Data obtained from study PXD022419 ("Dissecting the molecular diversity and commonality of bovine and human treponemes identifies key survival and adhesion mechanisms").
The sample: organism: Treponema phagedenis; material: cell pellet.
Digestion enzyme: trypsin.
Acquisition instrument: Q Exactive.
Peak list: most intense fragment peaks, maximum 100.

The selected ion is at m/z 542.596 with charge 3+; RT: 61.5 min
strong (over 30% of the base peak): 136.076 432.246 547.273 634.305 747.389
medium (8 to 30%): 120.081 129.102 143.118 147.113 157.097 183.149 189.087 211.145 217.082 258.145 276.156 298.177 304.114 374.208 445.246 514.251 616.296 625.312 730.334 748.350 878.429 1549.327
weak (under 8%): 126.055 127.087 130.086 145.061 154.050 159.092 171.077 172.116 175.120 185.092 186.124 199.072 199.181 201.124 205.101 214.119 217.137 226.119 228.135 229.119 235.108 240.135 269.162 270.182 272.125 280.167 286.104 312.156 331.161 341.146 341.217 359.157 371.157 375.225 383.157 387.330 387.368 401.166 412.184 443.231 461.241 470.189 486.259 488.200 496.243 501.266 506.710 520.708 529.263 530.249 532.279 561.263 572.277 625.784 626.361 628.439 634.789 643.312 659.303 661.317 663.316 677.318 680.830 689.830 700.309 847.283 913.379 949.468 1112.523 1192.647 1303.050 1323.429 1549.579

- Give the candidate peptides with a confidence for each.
  1) SESPIYAMLSN[+0.9840]GVEK (prob. 0.99)

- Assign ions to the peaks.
  129.10 (y1-18); 130.09 (y1-17); 136.08 (Imm-Y); 147.11 (y1); 157.10 (int. GV); 183.15 (int. PI-28); 185.09 (int. SP); 189.09 (a2); 199.07 (b2-18); 201.12 (int. LS); 211.15 (int. PI); 217.08 (b2); 229.12 (int. VE); 235.11 (int. YA); 258.15 (y2-18); 272.13 (int. N[+0.9840]GV); 276.16 (y2); 280.17 (int. SPI-18); 286.10 (b3-18); 298.18 (int. SPI); 304.11 (b3); 359.16 (int. SN[+0.9840]GV); 374.21 (int. PIY); 375.23 (y3); 383.16 (b4-18); 401.17 (b4); 432.25 (y4); 445.25 (int. PIYA); 461.24 (int. SPIY); 486.26 (a5); 496.24 (b5-18); 514.25 (b5); 529.26 (y5-18); 530.25 (y5-17); 547.27 (y5); 616.30 (y6-18); 634.31 (y6); 659.30 (b6-18); 677.32 (b6); 730.33 (b7-18); 747.39 (y7); 748.35 (b7); 878.43 (y8); 949.47 (y9); 1112.52 (y10)